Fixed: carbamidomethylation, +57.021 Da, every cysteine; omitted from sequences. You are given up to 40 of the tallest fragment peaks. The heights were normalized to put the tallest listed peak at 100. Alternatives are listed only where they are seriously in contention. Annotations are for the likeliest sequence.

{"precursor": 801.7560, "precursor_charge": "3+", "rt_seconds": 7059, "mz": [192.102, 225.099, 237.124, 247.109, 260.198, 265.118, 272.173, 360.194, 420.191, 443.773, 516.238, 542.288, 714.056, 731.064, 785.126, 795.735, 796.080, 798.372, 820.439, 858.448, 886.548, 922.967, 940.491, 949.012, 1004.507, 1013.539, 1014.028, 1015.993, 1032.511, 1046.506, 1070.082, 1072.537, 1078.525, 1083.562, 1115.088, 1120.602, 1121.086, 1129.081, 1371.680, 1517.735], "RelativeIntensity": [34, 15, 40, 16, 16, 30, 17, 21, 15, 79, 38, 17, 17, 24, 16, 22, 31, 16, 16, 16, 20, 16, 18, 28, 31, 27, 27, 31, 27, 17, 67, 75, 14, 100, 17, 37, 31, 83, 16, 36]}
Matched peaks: y_2 +LK 260.198 | y_7 886.548 | y_7++ 443.773 | y_14++ 820.439 | y_16++ +TR 949.012 | y_17++ +E 1013.539 | y_18++ +L 1070.082 | y_19++ +T 1120.602 | b_2 +YT 265.118 | b_13 1517.735 | b_17++ 1015.993 | b_18++ +L 1072.537 | b_19++ +L 1129.081 | y_16-NH3++ 940.491 | b_2-H2O 247.109 | b_3-H2O 360.194 | a_2 237.124 | parent-NH3+++ 796.080
Match: YTLETRPNQEGIDVREELLK (prob. 90%)
Calculated mass: 2402.2442 Da | Error: +0.8 ppm | Share of listed intensity explained: 55% | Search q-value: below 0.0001 | From protein: Insulin-degrading enzyme (Ide, Q9JHR7) | Protein positions: 224-243 | Organism: Mus musculus | Precursor neutral mass: 2402.246 Da

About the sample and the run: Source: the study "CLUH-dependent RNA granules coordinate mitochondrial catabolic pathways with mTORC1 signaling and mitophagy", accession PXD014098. The analysed material came from Mus musculus. The sample: material: primary hepatocytes; genotype: liver-specific Cluh knockout. Proteins were proteolysed with trypsin. Peptides were fragmented with HCD and the spectra were recorded on Q Exactive.